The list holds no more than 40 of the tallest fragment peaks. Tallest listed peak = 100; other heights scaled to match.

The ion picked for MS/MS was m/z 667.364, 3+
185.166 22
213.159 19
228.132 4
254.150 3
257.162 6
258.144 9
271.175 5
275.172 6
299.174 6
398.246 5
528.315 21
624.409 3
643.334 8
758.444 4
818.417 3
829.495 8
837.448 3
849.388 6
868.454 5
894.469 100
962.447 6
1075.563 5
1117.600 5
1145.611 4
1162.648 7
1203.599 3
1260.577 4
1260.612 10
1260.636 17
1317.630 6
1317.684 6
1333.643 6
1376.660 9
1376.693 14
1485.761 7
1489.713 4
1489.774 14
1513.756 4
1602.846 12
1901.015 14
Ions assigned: y2 275.172, y5 528.315, y6 643.334, y12 1376.693, y13 1489.774, y14 1602.846, y15++ 837.448, y17++ 894.469, y18 1901.015, b2 213.159, b5 398.246, b7 624.409, y2-H2O 257.162, y2-NH3 258.144, a2 185.166, internal GPV 254.150, internal LGGA 299.174
Sequences that fit:
- VLGGAILGDREYIDGPVQK (very high)
Mods: none
Formula: C89H146N24O28
Matched intensity: 66%
Bond coverage: 9 of 18
Residues whose order the peaks leave open: G8-I13, G15-V17, Q18-K19

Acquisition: Sauton medium cultures; culture filtrate and cell lysate separated by SDS-PAGE; 40 and 60 kDa bands excised, reduced, alkylated, in-gel trypsin digestion; nanoLC on TripleTOF 5600+ in data-dependent mode. Experimental condition: organism: Mycobacterium bovis BCG; medium: Sauton medium; extract: SDS-PAGE gel band, in-gel trypsin digest. The protease used was trypsin. Mass spectrometer used: TripleTOF 5600.